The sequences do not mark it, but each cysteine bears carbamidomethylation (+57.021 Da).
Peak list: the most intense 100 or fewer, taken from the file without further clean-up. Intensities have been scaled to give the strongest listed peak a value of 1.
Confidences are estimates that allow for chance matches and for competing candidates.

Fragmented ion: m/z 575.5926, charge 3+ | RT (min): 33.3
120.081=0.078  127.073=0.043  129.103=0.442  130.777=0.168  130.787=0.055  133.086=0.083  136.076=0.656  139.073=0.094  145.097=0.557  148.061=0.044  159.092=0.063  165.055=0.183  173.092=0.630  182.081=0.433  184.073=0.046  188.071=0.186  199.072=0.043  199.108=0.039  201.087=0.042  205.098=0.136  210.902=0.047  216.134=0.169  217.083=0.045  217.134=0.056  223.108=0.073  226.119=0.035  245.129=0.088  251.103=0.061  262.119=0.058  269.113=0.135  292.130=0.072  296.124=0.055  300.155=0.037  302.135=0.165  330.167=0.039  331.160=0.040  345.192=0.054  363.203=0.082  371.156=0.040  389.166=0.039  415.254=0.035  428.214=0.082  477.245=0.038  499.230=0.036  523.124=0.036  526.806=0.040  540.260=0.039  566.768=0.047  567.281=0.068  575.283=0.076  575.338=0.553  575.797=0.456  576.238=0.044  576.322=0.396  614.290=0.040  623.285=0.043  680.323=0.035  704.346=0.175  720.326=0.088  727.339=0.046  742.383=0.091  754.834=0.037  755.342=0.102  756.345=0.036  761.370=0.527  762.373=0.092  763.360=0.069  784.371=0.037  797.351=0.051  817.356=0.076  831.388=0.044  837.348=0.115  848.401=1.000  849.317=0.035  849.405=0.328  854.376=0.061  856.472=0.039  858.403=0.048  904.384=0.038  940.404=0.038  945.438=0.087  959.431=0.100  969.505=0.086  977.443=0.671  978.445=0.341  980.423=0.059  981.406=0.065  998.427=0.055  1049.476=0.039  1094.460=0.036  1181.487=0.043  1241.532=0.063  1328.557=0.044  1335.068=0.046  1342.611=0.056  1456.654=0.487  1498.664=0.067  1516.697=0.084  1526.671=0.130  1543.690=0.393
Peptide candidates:
- SKFNYSGSGGRSGGNSY [99%]
PTMs: none; Explained intensity: 24%; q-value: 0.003; Protein's organism: Homo sapiens
Fragment ions:
y1	182.081
y2	269.113
y8	797.351
y9	854.376
y11	998.427
b2	216.134
b3	363.203
b4	477.245
b6	727.339
b14	1342.611
b15	1456.654
b16	1543.690
y2-H2O	251.103
y9-NH3	837.348
y11-H2O	980.423
y11-NH3	981.406
b2-NH3	199.108
b3-H2O	345.192
b5-NH3	623.285
b16-NH3	1526.671
imm(F)	120.081
imm(Y)	136.076
Looks chimeric with: TAESGGARQSW, charge 2, m/z 575.27; its peaks: b2 173.092, y1 205.098, y2 292.130, b3 302.135, b4 389.166, y6 704.346, y7 761.370, y8 848.401, b9 858.403, b10 945.438, y9 977.443

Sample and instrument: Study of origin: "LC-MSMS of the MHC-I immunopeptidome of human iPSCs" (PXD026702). The specimen is from Homo sapiens. No digest: the peptides were measured without adding a protease. These spectra were measured on Q Exactive HF.